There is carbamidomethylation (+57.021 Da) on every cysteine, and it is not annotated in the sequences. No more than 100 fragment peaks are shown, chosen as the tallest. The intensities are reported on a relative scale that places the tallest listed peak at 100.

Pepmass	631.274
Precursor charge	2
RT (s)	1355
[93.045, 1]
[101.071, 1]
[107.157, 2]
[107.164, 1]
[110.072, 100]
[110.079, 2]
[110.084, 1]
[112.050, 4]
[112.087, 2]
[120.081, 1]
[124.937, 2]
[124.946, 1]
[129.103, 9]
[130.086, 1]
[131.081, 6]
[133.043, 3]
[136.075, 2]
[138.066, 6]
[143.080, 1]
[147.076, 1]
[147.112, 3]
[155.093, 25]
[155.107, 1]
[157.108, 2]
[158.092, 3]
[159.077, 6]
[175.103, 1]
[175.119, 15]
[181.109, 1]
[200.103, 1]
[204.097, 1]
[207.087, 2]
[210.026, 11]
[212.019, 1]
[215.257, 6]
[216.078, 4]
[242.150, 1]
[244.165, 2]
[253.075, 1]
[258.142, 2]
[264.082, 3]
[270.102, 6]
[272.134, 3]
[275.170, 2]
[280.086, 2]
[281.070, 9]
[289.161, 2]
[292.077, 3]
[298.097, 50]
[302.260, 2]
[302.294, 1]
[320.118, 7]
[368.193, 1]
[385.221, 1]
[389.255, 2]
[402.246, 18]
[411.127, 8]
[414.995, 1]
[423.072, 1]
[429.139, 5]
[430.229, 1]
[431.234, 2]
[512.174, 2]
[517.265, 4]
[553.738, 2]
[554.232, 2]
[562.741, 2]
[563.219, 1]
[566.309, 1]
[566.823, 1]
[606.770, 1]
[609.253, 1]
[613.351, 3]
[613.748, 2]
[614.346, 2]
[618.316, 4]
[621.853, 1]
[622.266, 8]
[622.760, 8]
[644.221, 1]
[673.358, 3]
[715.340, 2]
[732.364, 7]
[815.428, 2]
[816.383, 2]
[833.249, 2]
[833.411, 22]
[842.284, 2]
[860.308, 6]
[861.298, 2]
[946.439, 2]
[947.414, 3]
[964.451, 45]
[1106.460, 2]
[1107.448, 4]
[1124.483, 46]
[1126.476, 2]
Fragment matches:
| m/z | ion |
|---|---|
| 175.119 | y1 +R |
| 289.161 | y2 +N |
| 402.246 | y3 +L |
| 517.265 | y4 +D |
| 618.316 | y5 +T |
| 732.364 | y6 +N |
| 833.411 | y7 +T |
| 964.451 | y8 +M |
| 1124.483 | y9 +C |
| 562.741 | y9++ |
| 298.097 | b2 +HC |
| 429.139 | b3 +M |
| 644.221 | b5 +TN |
| 860.308 | b7 +TD |
| 157.108 | y1-H2O |
| 158.092 | y1-NH3 |
| 272.134 | y2-NH3 |
| 385.221 | y3-NH3 |
| 715.340 | y6-NH3 |
| 816.383 | y7-NH3 |
| 946.439 | y8-H2O |
| 947.414 | y8-NH3 |
| 1106.460 | y9-H2O |
| 1107.448 | y9-NH3 |
| 553.738 | y9-H2O++ |
| 554.232 | y9-NH3++ |
| 280.086 | b2-H2O |
| 411.127 | b3-H2O |
| 512.174 | b4-H2O |
| 842.284 | b7-H2O |
| 270.102 | a2 |
| 622.266 | precursor-H2O++ |
| 622.760 | precursor-NH3++ |
| 264.082 | internal-CM-CO |
| 292.077 | internal-CM |
| 110.072 | imm H |
| 112.087 | imm R-NH3 |
| 133.043 | imm C(cam) |
Call: HCMTNTDLNR 0.99
Monoisotopic mass: 1260.5339 Da; Share of listed intensity explained: 71%; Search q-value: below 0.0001; From protein: Large ribosomal subunit protein uL4 C-terminal domain-containing protein (Esi_0454_0002, D7G1N6); Taxon: Ectocarpus siliculosus; Neutral mass: 1260.533 Da; Stretches of unproven order: none

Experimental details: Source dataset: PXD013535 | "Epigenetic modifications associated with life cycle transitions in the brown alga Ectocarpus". The biological source of the sample is Ectocarpus siliculosus. Experimental condition: strain: Ec32; material: histones from isolated nuclei; extract: acid-extracted histones, SDS-PAGE gel band, protease digest. Cleavage enzyme: trypsin. Mass spectrometer: Q Exactive HF-X. Fragmentation method: HCD.